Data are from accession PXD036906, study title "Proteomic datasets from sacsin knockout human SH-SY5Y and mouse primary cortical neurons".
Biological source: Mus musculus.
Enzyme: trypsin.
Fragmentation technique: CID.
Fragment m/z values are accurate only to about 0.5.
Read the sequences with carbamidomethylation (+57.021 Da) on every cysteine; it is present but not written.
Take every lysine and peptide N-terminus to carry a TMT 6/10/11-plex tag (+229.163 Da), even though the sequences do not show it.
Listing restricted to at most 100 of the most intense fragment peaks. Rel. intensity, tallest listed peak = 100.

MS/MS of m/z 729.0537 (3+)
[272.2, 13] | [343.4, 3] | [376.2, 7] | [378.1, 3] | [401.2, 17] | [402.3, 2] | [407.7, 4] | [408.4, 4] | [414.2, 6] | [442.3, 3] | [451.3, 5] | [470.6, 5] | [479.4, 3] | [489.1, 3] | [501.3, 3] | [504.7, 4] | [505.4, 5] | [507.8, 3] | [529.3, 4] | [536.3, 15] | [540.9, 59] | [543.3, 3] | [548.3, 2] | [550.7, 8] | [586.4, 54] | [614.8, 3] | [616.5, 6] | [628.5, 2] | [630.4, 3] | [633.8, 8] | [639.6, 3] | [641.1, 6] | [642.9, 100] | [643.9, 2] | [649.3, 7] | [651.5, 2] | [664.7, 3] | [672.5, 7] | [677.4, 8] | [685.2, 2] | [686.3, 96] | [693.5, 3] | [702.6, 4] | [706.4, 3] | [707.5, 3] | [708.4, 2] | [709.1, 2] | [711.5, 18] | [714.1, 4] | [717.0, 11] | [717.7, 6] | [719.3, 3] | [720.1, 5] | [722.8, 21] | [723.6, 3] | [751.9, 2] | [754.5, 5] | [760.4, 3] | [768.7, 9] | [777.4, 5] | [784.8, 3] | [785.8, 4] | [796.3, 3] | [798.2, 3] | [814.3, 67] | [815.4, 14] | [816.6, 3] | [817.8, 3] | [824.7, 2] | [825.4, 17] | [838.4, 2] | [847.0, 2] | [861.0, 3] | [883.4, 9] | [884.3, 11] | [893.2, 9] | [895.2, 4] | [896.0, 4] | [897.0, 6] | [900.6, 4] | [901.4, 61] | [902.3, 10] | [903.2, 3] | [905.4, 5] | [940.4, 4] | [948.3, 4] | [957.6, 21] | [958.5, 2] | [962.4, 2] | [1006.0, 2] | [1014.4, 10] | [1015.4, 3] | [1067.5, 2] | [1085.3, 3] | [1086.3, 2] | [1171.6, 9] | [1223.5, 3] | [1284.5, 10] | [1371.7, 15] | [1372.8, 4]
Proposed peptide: IALNLEGCALSPTSQEPR, probability 99%
Chemical formula: C90[13C]4H158N25[15N]O31S
Theoretical neutral mass: 2184.1412 Da
Intensity explained: 59%
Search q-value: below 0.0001
Protein match: Opioid growth factor receptor (Ogfr, Q99PG2)
Organism: Mus musculus
Measured neutral mass: 2184.139 Da
Residues whose order the peaks leave open: I1-A2, L3-L5, P12-S14, P17-R18
Peak identities:
272.2: y2
401.2: y3
402.3: y3 isotope
414.2: b2
507.8: y9(2+)
529.3: y4
543.3: y10(2+)
586.4: b9(2+)
633.8: b10-H2O(2+)
642.9: b10(2+)
686.3: b11(2+)
754.5: b5
814.3: y7
815.4: y7 isotope
883.4: b6
884.3: y8-NH3 or b15-H2O(2+)
893.2: b15(2+)
901.4: y8
902.3: y8 isotope
940.4: b7
957.6: b16(2+)
1014.4: y9
1015.4: y9 isotope
1171.6: b9
1284.5: b10 or y12-H2O
1371.7: b11
1372.8: b11 isotope